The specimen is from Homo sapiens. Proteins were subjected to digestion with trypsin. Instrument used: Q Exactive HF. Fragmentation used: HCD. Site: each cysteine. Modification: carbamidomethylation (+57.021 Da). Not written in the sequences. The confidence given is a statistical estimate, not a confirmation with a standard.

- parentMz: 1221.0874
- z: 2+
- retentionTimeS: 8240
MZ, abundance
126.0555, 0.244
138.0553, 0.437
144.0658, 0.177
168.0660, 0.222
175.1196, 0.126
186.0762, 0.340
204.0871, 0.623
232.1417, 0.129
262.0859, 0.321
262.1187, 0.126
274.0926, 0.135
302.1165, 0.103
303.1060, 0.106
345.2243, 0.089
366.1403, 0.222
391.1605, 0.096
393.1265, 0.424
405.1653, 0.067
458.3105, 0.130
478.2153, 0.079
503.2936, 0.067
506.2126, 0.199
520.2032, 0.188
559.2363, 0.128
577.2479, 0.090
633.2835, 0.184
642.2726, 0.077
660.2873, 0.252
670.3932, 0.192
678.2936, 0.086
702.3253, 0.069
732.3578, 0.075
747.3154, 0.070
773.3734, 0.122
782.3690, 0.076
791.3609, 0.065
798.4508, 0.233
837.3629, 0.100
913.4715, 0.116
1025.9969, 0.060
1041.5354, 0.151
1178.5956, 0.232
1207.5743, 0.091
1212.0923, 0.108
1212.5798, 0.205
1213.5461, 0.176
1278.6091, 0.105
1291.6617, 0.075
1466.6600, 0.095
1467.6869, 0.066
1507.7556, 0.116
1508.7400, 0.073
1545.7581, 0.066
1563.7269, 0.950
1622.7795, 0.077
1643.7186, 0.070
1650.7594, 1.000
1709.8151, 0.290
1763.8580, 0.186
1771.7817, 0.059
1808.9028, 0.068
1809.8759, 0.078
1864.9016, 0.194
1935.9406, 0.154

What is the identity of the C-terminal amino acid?
Arginine (R)

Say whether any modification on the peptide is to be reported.
The answer is no.

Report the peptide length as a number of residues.
The peptide has 21 residues.

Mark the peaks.
- y1+, 175.1196
- y2+, 232.1417
- y3+, 345.2243
- y4+, 458.3105
- y6+, 670.3932
- y7+, 798.4508
- y8+, 913.4715
- y9+, 1041.5354
- y10+, 1178.5956
- y11+, 1291.6617
- y13+, 1507.7556
- y14+, 1622.7795
- y15+, 1709.8151
- y16+, 1808.9028
- y18++, 1025.9969
- b2+, 262.1187
- b3+, 391.1605
- b4+, 520.2032
- b5+, 633.2835
- b6+, 732.3578
- b14+, 1643.7186
- b15+, 1771.7817
- parent-H2O++, 1212.0923
- parent-NH3++, 1212.5798

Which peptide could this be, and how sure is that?
NFEELVSDSELHQDQPDILGR
Certainty: confident, 99%
Runners-up: none close

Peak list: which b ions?
b2, b3, b4, b5, b6, b14 and b15.